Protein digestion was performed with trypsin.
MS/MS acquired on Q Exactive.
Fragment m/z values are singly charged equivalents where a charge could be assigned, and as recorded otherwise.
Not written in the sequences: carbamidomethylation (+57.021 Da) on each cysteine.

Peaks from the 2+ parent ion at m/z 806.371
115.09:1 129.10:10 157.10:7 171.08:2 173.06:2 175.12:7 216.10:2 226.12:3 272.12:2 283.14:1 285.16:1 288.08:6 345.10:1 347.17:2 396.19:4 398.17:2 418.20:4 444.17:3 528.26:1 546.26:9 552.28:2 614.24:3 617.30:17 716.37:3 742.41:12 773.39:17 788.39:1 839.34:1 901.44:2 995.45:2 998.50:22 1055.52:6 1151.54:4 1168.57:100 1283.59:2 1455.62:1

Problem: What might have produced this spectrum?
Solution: GVDGDP[Oxidation]GPQGVAGAAGDR (fairly confident, 90%)

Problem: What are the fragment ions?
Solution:
a2 129.10
b2 157.10
int P[Oxidation]G 171.08
int DG 173.06
y1 175.12
int PQ 226.12
b3 272.12
int GPQ 283.14
int QGV 285.16
int DGD 288.08
y3 347.17
int P[Oxidation]GPQ 396.19
y4 418.20
b5 444.17
y12²⁺ 528.26
y6 546.26
int P[Oxidation]GPQGV 552.28
b7 614.24
y7 617.30
y8 716.37
y9 773.39
b9 839.34
y10 901.44
b11 995.45
y11 998.50
y12 1055.52
y13-NH3 1151.54
y13 1168.57
y14 1283.59
y16 1455.62

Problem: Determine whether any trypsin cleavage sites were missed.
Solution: There are none.